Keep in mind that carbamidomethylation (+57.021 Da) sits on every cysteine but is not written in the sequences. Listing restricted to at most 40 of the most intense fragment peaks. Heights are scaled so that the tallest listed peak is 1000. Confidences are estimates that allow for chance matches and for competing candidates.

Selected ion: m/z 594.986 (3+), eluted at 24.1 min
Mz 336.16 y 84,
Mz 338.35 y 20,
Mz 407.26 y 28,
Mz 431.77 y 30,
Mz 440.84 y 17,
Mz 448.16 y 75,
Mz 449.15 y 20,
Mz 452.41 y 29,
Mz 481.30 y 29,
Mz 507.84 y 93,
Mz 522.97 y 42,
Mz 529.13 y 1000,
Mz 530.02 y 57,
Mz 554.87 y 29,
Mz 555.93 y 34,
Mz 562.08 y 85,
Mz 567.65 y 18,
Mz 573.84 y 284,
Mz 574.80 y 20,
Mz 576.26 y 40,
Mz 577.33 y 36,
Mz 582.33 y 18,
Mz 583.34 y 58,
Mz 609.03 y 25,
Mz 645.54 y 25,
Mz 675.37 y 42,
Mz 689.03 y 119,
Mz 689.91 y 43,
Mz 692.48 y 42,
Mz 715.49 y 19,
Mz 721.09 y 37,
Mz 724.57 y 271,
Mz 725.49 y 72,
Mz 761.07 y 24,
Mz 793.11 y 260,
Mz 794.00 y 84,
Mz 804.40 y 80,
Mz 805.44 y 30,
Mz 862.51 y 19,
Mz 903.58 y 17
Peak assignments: y4 = 448.16; y5 = 576.26; y6 = 675.37; y7 = 804.40; y8(2+) = 452.41; y11(2+) = 645.54; y12(2+) = 689.03; y13(2+) = 724.57; y14(2+) = 793.11; y14(3+) = 529.13; y15(3+) = 562.08; b3 = 336.16; b4 = 407.26; b10(2+) = 554.87; y4 13C = 449.15; y7 13C = 805.44
Best hit: VVHASDK[+42.0106]TVEVKPGM[+15.9949]K
Confidence in the match: 95%
Backbone bonds with an ion: 10 of 15
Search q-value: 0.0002
Protein's organism: Homo sapiens

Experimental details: The proteins underwent trypsin digestion. Which instrument and fragmentation? LTQ Orbitrap Elite and CID. Fragment m/z values are accurate only to about 0.5.